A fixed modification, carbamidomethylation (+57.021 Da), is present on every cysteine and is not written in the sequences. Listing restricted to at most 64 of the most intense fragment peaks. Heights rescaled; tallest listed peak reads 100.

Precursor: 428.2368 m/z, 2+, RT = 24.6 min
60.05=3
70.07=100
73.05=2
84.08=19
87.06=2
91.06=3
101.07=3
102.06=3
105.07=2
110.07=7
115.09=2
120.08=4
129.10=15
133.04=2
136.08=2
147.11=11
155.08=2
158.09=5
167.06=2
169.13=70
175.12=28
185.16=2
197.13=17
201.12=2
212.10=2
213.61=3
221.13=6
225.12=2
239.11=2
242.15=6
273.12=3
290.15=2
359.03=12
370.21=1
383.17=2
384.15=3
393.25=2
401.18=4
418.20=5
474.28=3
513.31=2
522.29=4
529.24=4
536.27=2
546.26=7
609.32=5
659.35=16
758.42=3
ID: PVLQQDR - almost certain
Modified residues: none
Molecular formula: C36H62N12O12
Theoretical neutral mass: 854.4610 Da
Precursor mass error: -2.3 ppm
Explained intensity: 67%
Backbone bonds with an ion: 6 of 6
From protein: Clathrin heavy chain (CHC1, P22137)
Taxon: Saccharomyces cerevisiae
Residues the ladder does not order: none
Labelled peaks:
| m/z | ion |
|---|---|
| 70.07 | P immonium |
| 101.07 | Q immonium |
| 158.09 | y1-NH3 |
| 169.13 | a2 |
| 175.12 | y1 |
| 197.13 | b2 |
| 242.15 | internal-LQ |
| 273.12 | y2-NH3 |
| 290.15 | y2 |
| 370.21 | internal-LQQ |
| 401.18 | y3-NH3 |
| 418.20 | y3 |
| 529.24 | y4-NH3 |
| 546.26 | y4 |
| 659.35 | y5 |
| 758.42 | y6 |

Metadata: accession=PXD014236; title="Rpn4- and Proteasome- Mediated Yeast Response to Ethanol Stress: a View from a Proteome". Taxon: Saccharomyces cerevisiae. Conditions of this sample: medium: YPD. enzyme=trypsin. Analysis was carried out on Q Exactive HF.